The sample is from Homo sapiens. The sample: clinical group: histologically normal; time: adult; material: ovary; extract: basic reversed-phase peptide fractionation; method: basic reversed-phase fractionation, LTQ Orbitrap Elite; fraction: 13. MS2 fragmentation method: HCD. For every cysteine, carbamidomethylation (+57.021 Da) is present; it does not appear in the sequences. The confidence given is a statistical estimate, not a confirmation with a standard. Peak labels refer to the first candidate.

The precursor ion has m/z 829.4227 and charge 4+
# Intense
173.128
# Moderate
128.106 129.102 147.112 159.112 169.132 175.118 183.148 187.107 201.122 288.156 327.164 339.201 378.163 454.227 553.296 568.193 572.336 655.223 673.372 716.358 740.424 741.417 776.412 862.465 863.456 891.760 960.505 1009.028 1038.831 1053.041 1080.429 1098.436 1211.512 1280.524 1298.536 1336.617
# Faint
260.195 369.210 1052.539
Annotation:
y1-H2O+ 129.102
y1+ 147.112
internal VS-CO 159.112
a2+ 173.128
internal VS 187.107
b2+ 201.122
y2+ 260.195
b3+ 288.156
b4-H2O+ 369.210
y5+ 572.336
y7+ 740.424
y16++ 862.465
Best hit: TVSVSAVHDEGESPPVTAQETTRPVPAPTNLK
Reliability: 60%